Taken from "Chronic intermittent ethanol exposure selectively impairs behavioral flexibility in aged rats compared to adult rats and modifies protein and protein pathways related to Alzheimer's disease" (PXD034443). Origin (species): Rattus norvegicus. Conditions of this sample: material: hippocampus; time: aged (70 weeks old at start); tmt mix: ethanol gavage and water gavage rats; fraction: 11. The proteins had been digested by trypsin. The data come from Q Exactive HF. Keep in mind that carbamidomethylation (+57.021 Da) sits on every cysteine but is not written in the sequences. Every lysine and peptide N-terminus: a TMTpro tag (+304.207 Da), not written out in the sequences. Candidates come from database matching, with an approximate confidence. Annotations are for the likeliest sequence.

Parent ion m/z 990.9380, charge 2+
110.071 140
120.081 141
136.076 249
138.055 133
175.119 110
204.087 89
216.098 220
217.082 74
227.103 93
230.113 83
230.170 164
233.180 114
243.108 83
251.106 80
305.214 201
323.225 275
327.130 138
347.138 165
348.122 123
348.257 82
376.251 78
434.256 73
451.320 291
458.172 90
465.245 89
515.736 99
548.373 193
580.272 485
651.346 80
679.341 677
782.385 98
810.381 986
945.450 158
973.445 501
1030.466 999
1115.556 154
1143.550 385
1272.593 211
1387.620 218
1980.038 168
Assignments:
ion	m/z
y2	251.106
b1	465.245
b2	580.272
b3	679.341
b4	810.381
b5	973.445
b6	1030.466
b7	1143.550
b8	1272.593
b9	1387.620
y3-H2O	347.138
y3-NH3	348.122
a3	651.346
a4	782.385
a5	945.450
a7	1115.556
internal NT	216.098
internal DT	217.082
internal TQ	230.113
internal QN	243.108
imm Y	136.076
cleaved tag	305.214
Likeliest peptide: CDVMYGIEDTQNTM (prob. 0.99)
Modified residues: only the fixed ones
Formula: C75[13C]7H130N18[15N]2O30S3
Precursor error: +0.8 ppm
Bond coverage: 10 of 13
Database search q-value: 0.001
Precursor neutral mass: 1979.861 Da
Order taken from the database: T10-N12, T13-M14